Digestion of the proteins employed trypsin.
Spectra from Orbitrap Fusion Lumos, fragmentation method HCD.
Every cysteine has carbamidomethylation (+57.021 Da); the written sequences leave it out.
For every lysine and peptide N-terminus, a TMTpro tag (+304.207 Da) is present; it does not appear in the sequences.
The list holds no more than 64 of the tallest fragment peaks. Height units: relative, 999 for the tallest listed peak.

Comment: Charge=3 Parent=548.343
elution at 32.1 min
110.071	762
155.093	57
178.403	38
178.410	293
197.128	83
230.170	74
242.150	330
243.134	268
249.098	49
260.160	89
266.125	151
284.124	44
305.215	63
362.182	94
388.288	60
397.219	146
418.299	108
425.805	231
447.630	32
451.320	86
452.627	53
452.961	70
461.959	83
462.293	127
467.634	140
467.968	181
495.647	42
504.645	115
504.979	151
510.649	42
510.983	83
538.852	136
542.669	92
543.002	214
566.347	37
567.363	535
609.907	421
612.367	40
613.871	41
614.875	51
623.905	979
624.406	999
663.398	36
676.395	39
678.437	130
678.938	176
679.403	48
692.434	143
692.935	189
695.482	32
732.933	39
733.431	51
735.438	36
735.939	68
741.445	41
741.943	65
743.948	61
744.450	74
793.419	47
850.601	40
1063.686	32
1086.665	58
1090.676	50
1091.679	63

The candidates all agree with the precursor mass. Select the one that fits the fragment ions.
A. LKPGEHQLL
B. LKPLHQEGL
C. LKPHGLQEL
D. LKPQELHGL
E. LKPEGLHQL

E; LKPEGLHQL.

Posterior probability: 0.99
Peak assignments: 624.41 (b6 2+ M+1) | 623.91 (b6 2+) | 110.07 (imm. H) | 567.36 (b5 2+) | 242.15 (y2-H2O) | 243.13 (y2-NH3) | 425.81 (b2 2+) | 692.94 (b7 2+ M+1) | 397.22 (y3) | 692.43 (b7 2+) | 538.85 (b4 2+) | 418.30 (b1) | 542.67 (precursor-NH3 3+) | 260.16 (y2) | 305.22 (cleaved tag) | 793.42 (y7) | 284.12 (internal PEG) | 850.60 (b2)